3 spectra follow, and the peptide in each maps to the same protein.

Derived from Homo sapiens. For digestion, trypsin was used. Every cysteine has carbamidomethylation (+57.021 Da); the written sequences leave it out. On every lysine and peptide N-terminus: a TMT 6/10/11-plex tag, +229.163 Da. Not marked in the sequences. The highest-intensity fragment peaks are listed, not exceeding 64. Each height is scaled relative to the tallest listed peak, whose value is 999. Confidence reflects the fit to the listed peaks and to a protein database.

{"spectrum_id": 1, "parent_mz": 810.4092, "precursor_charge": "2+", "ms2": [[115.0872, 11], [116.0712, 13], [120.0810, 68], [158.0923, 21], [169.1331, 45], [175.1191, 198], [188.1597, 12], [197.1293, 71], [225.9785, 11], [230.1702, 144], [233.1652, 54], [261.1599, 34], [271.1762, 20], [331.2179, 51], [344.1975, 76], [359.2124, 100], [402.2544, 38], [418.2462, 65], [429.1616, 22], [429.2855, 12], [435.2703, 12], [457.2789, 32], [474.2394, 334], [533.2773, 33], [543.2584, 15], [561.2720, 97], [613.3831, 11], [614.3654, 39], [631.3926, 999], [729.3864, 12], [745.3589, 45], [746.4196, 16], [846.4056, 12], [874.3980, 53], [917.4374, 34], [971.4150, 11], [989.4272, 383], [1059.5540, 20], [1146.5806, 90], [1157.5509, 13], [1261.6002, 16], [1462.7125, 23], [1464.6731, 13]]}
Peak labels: 120.0810 is imm. F, 158.0923 is y1-NH3, 169.1331 is int(PV-CO), 175.1191 is y1, 197.1293 is int(PV), 230.1702 is whole tag, 233.1652 is int(FL-CO), 261.1599 is int(FL), 271.1762 is y2-NH3, 331.2179 is a1, 344.1975 is int(PVF), 359.2124 is b1, 418.2462 is y3-NH3, 429.1616 is int(PSED), 435.2703 is y3, 457.2789 is int(PVFL), 474.2394 is b2, 533.2773 is a3, 543.2584 is b3-H2O, 561.2720 is b3, 614.3654 is y5-NH3, 631.3926 is y5, 729.3864 is y6-NH3, 745.3589 is b5, 746.4196 is y6, 846.4056 is a6, 874.3980 is b6, 971.4150 is b7-H2O, 989.4272 is b7, 1059.5540 is y9, 1146.5806 is y10, 1261.6002 is y11
Best candidate: EDSPSEDPVFLR - 99%

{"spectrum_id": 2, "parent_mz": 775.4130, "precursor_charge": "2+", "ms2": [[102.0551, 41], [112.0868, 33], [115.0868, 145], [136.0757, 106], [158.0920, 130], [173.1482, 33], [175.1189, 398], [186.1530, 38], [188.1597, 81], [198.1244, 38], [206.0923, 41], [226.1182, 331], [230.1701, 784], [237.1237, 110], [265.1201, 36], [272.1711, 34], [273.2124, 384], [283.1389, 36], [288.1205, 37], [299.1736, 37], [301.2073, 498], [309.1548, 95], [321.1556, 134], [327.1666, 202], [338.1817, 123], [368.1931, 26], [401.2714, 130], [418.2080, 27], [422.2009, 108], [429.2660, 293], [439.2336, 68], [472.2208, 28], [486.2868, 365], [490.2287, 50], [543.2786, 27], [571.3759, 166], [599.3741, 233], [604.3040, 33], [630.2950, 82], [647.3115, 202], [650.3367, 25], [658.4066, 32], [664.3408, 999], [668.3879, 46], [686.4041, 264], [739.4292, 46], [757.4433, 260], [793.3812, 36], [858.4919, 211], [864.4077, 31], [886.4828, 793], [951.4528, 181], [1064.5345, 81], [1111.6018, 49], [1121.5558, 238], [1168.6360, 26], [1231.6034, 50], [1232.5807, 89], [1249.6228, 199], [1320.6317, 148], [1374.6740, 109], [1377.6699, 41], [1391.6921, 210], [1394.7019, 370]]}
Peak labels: 102.0551 is imm. E, 112.0868 is imm. R-NH3, 136.0757 is imm. Y, 158.0920 is y1-NH3, 175.1189 is y1, 198.1244 is int(PQ-CO), 226.1182 is int(PQ), 230.1701 is whole tag, 237.1237 is int(TY-CO), 265.1201 is int(TY), 273.2124 is a1, 288.1205 is int(SAE), 299.1736 is int(QGI), 301.2073 is b1, 309.1548 is int(PQT-H2O), 321.1556 is y2-NH3, 327.1666 is int(PQT), 338.1817 is y2, 401.2714 is a2, 422.2009 is y3-NH3, 429.2660 is b2, 439.2336 is y3, 486.2868 is b3, 490.2287 is int(PQTY), 571.3759 is a4, 599.3741 is b4, 647.3115 is y5-NH3, 658.4066 is a5, 664.3408 is y5, 668.3879 is b5-H2O, 686.4041 is b5, 739.4292 is b6-H2O, 757.4433 is b6, 793.3812 is y6, 858.4919 is a7, 886.4828 is b7, 951.4528 is y8, 1064.5345 is y9, 1111.6018 is b9, 1121.5558 is y10, 1231.6034 is y11-H2O, 1232.5807 is y11-NH3, 1249.6228 is y11
Best candidate: AQGISAEPQTYR - 99%

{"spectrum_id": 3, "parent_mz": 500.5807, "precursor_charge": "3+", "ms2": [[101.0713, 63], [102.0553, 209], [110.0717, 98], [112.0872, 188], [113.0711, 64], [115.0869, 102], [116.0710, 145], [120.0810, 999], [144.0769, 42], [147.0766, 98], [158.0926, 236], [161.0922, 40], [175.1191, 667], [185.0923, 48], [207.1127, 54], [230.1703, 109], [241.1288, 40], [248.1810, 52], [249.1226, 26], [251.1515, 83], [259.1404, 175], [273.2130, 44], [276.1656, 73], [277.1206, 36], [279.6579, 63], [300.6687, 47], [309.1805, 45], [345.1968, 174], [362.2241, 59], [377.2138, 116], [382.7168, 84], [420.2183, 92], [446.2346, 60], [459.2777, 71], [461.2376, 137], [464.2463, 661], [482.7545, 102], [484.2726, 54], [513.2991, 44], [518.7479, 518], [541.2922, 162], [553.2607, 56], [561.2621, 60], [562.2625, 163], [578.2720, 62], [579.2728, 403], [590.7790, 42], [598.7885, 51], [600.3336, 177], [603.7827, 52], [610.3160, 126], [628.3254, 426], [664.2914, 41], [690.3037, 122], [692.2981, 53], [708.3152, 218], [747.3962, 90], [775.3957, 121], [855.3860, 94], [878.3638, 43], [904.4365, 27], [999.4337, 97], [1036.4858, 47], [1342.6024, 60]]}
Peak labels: 102.0553 is imm. E, 112.0872 is imm. R-NH3, 120.0810 is imm. F, 158.0926 is y1-NH3, 175.1191 is y1, 230.1703 is whole tag, 249.1226 is int(FE-CO), 251.1515 is b2++, 259.1404 is y2-NH3, 276.1656 is y2, 277.1206 is int(FE), 279.6579 is b3++, 345.1968 is b1, 377.2138 is y3, 446.2346 is y4-H2O, 461.2376 is b6++, 464.2463 is y4, 484.2726 is b2-NH3, 518.7479 is b7++, 541.2922 is b3-NH3, 553.2607 is b8-H2O++, 561.2621 is y5-H2O, 562.2625 is b8++, 578.2720 is y10++, 579.2728 is y5, 603.7827 is b9-H2O++, 628.3254 is b4-NH3, 690.3037 is y6-H2O, 708.3152 is y6, 775.3957 is b5-NH3, 855.3860 is y7, 904.4365 is b6-NH3, 999.4337 is y9, 1036.4858 is b7
Best candidate: DRGSFEDSTTR - 99%

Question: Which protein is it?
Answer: cGMP-dependent protein kinase 1 (PRKG1, Q13976).

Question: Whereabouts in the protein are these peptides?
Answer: AQGISAEPQTYR (61-72), EDSPSEDPVFLR (271-282), DRGSFEDSTTR (452-462).

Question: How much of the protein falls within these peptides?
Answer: 35 of 671 residues, which is 5%.